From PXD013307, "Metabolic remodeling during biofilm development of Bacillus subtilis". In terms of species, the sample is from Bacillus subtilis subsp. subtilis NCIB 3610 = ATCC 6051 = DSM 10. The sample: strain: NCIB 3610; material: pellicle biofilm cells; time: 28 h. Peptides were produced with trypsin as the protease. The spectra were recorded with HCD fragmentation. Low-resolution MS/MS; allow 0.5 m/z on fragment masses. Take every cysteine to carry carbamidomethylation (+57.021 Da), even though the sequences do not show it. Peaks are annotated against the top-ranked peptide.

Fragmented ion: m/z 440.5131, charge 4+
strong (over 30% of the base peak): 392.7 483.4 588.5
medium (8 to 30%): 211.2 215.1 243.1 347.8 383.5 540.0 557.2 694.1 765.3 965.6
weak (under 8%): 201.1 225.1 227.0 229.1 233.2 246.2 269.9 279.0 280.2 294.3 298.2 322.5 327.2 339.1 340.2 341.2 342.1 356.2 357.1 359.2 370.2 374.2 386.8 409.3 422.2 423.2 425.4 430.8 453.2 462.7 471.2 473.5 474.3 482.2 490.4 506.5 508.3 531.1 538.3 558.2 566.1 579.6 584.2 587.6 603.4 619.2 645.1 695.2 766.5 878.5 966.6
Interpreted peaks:
246.2 → y_2 +AR
359.2 → y_3 +L
557.2 → y_4 +K(but)
347.8 → y_5²⁺ +H
765.3 → y_6 +A
383.5 → y_6²⁺
878.5 → y_7 +L
965.6 → y_8 +S
483.4 → y_8²⁺
540.0 → y_9²⁺ +I
588.5 → y_10²⁺ +P
392.7 → y_10³⁺
645.1 → y_11²⁺ +L
243.1 → b_2 +EL
374.2 → b_3 +M
471.2 → b_4 +P
584.2 → b_5 +L
229.1 → y_2-NH3
342.1 → y_3-NH3
225.1 → b_2-H2O
356.2 → b_3-H2O
453.2 → b_4-H2O
215.1 → a_2
357.1 → b_3-H2O isotope
558.2 → y_4 isotope
766.5 → y_6 isotope
966.6 → y_8 isotope
Possible identities:
1. ELMPLPISLAHK(but)LAR (strong, 90%)
Mods: butyrylation on K12
Formula: C81H139N21O20S
Mass error: +0.4 ppm
Share of listed intensity explained: 76%
Bonds covered: 12 of 14